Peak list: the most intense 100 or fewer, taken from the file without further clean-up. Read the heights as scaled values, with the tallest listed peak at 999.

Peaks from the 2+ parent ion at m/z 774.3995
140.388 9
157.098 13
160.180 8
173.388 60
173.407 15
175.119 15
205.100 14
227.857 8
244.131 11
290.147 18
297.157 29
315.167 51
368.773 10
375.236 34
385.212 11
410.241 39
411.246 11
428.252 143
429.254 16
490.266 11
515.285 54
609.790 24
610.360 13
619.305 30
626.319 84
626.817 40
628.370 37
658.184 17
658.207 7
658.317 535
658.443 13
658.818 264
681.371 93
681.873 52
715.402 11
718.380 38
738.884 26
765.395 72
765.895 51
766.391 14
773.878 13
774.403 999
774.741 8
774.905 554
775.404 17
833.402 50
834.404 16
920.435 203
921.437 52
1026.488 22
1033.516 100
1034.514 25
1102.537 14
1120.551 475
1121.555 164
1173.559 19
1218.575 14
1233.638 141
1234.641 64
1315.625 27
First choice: ADKISLSDVEDSIR 0.99
PTMs: none
Precursor mass error: +0.4 ppm
Cleavages seen: 12 of 13
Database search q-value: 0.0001
Taxon: Ferrimicrobium acidiphilum
Precursor neutral mass: 1546.784 Da
Residues whose order the peaks leave open: S12-I13
Fragment annotation: prec^2 (774.403); prec^2+i (774.905); y_10 (1120.551); y_8 (920.435); y_10+i (1121.555); b_4 (428.252); y_11 (1233.638); y_9 (1033.516); y_12^2 (681.371); prec-H2O^2 (765.395); y_11+i (1234.641); b_5 (515.285); y_12^2+i (681.873); y_8+i (921.437); b_3 (315.167); prec-H2O^2+i (765.895); y_7 (833.402); b_4-H2O (410.241); y_6 (718.380); b_6 (628.370); y_3 (375.236); y_5 (619.305); b_3-H2O (297.157); y_13^2 (738.884); y_9+i (1034.514); b_11 (1173.559); prec^2+2i (775.404); b_4+i (429.254); y_7+i (834.404); y_1 (175.119); y_10-H2O (1102.537); prec-H2O^2+2i (766.391); b_6-H2O (610.360); b_4-H2O+i (411.246); b_7 (715.402); internal DK (244.131); y_4 (490.266)

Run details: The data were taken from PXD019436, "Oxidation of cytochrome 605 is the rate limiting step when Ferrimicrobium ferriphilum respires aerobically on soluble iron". Material from Ferrimicrobium acidiphilum DSM 19497 was analysed. Digested with trypsin. MS/MS on Orbitrap Fusion, fragmentation by HCD.